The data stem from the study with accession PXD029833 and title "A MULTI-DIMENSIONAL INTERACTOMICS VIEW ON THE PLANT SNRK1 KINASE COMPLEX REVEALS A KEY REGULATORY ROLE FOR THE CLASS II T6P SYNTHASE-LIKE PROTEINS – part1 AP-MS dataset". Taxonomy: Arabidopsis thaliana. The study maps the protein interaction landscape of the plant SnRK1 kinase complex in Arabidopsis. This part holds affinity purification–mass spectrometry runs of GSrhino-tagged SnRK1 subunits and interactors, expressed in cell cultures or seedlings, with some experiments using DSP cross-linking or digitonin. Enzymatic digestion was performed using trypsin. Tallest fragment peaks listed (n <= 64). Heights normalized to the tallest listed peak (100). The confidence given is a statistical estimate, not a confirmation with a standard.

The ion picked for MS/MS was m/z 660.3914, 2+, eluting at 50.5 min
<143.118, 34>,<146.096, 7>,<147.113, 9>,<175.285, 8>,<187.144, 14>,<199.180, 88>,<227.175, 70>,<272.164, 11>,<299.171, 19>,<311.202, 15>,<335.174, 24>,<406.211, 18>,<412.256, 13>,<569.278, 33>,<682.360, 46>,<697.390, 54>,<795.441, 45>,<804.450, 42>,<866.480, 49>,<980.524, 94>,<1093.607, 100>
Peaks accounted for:
y1: 147.113
y3: 335.174
y4: 406.211
y5: 569.278
y6: 682.360
y7: 795.441
y8: 866.480
y9: 980.524
y10: 1093.607
b2: 227.175
a2: 199.180
internal LNA: 299.171
internal LLNA: 412.256
Suggested sequence: LLLNALLYAGMK
Assignment confidence: 99%
Modifications: none; Formula: C62H106N14O15S; Calculated mass: 1318.7683 Da; Intensity explained: 77%; Bond coverage: 9 of 11; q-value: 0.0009; Neutral mass: 1318.768 Da